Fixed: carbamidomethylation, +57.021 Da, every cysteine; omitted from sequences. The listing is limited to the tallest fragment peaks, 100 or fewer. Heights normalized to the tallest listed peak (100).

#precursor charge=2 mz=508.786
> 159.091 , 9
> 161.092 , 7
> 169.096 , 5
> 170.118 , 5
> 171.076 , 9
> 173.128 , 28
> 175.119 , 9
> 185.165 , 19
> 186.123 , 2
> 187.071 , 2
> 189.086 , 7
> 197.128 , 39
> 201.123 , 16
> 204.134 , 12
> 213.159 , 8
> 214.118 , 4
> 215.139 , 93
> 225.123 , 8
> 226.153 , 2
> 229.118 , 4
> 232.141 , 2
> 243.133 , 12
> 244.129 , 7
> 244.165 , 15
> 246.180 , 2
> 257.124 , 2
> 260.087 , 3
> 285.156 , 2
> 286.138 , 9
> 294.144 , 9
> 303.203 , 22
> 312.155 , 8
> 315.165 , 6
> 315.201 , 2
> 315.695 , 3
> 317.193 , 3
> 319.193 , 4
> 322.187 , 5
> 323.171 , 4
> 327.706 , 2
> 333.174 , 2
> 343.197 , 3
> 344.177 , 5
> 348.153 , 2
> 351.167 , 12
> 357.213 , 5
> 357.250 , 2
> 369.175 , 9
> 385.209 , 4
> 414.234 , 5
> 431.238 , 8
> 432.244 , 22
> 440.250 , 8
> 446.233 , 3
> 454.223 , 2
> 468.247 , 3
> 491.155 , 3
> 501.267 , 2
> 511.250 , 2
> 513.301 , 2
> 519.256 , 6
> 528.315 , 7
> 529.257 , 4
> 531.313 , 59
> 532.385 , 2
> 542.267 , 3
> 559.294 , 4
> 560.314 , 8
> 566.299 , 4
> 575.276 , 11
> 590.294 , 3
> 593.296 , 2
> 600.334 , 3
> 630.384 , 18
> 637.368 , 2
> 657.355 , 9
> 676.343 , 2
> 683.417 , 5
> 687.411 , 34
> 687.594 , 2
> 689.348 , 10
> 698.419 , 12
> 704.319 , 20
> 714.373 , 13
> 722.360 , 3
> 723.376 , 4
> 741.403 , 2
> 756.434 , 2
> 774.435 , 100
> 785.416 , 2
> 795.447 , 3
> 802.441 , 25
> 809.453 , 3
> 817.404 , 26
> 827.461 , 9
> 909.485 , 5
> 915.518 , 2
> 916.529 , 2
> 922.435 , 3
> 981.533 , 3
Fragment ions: y2 +VK 246.180, y3 +G 303.203, y4 +E 432.244, y5 +V 531.313, y6 +V 630.384, y6++ 315.695, y7 +G 687.411, y8 +S 774.435, b2 +EI 243.133, b7 714.373, y4-H2O 414.234, y5-H2O 513.301, y8-H2O 756.434, b2-H2O 225.123, b3-H2O 312.155, b4-H2O 369.175, b5-H2O 468.247, a2 215.139, int IS-CO 173.128, int EG 187.071, int IS 201.123, int VE 229.118, int SGV 244.129, int VEG 286.138, int SGVV 343.197, int ISGV 357.213, int GVVE 385.209
Peptide call: EISGVVEGVK
Confidence: 0.99
Mods: none
Monoisotopic mass: 1015.5550 Da
Intensity explained: 52%
Bond coverage: 7 of 9
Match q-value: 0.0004
Another precursor seems to contribute: SGDACIAEYQQAGR [z=3] - y1 175.119, y2 232.141, b3 260.087, y4 431.238, b5 491.155, y5 559.294, y6 722.360, y8 922.435

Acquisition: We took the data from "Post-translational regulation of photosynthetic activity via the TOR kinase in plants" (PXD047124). Source organism: Nicotiana benthamiana. Proteolytic enzyme: trypsin. Fragmentation: HCD; instrument: Q Exactive.